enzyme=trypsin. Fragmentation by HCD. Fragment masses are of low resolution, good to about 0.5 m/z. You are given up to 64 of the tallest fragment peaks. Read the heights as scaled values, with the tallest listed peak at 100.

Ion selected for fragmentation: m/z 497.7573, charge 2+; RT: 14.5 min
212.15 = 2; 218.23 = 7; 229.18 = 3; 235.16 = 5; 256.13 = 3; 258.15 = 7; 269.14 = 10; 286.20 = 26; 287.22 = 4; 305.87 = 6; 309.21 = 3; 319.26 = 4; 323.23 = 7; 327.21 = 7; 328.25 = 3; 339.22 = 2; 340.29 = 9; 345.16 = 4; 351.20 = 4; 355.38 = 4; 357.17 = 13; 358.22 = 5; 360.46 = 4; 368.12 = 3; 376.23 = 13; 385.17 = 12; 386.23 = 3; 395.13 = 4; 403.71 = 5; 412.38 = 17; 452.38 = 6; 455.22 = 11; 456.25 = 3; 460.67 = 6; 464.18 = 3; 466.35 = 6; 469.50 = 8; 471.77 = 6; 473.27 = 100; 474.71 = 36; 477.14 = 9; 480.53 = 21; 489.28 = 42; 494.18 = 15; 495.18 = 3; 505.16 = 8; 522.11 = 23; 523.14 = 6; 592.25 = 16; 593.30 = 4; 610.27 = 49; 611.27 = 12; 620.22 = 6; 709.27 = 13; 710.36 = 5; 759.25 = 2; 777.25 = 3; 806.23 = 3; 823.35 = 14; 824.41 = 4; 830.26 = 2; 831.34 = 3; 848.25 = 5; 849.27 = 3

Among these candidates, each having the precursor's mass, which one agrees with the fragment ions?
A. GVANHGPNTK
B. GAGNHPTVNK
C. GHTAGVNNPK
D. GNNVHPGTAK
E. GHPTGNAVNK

D
Matched b and y ion counts: 4 for A, 4 for B, 9 for C, 16 for D and 4 for E.

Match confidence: firm, 99%
Peak labels: 218.23 y(2)+; 258.15 a(3)+; 269.14 b(3)-NH3+; 286.20 b(3)+; 319.26 y(3)+; 357.17 a(4)+; 368.12 b(4)-NH3+; 376.23 y(4)+; 385.17 b(4)+; 386.23 b(4)+ iso1; 412.38 y(8)++; 455.22 y(5)-H2O+; 469.50 y(9)++; 473.27 y(5)+; 505.16 b(5)-NH3+; 522.11 b(5)+; 523.14 b(5)+ iso1; 592.25 y(6)-H2O+; 610.27 y(6)+; 611.27 y(6)+ iso1; 709.27 y(7)+; 710.36 y(7)+ iso1; 759.25 b(8)-H2O+; 777.25 b(8)+; 823.35 y(8)+; 824.41 y(8)+ iso1; 831.34 b(9)-NH3+; 848.25 b(9)+; 849.27 b(9)+ iso1